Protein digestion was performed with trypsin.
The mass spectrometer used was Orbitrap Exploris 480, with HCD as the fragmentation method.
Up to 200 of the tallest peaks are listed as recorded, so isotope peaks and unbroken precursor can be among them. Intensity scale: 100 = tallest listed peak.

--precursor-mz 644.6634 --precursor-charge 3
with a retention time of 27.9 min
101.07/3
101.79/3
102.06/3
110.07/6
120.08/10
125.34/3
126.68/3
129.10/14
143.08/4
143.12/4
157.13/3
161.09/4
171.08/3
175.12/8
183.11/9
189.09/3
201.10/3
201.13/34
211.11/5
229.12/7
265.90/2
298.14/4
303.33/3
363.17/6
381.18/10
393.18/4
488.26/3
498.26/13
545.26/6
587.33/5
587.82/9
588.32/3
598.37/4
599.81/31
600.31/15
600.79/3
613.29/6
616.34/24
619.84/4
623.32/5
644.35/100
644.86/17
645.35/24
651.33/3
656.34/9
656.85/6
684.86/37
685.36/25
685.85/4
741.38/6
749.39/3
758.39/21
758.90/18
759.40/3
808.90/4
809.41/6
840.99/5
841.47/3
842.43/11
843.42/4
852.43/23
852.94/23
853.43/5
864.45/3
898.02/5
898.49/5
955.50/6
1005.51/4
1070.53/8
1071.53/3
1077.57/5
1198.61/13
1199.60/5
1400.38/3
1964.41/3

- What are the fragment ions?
  175.12 [y1] | 498.26 [y3] | 613.29 [y4] | 741.38 [y5] | 842.43 [y6] | 955.50 [y7] | 1070.53 [y8] | 1198.61 [y10] | 599.81 [y10(2+)] | 656.34 [y11(2+)] | 684.86 [y12(2+)] | 758.39 [y13(2+)] | 808.90 [y14(2+)] | 852.43 [y15(2+)] | 229.12 [b2] | 749.39 [y13-H2O(2+)] | 211.11 [b2-H2O] | 298.14 [b3-H2O] | 651.33 [b13-H2O(2+)] | 102.06 [a1] | 201.13 [a2] | 161.09 [ST-CO internal] | 171.08 [ST-H2O internal] | 189.09 [ST internal] | 393.18 [STFG internal] | 110.07 [imm(H)] | 120.08 [imm(F)] | 600.31 [y10(2+) iso1] | 656.85 [y11(2+) iso1] | 685.36 [y12(2+) iso1] | 758.90 [y13(2+) iso1] | 759.40 [y13(2+) iso2] | 852.94 [y15(2+) iso1] | 1071.53 [y8 iso1]

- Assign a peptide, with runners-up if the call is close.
  EVSTFGIGADLTKDHWR
Estimated probability: 99%

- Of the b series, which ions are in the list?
  b2.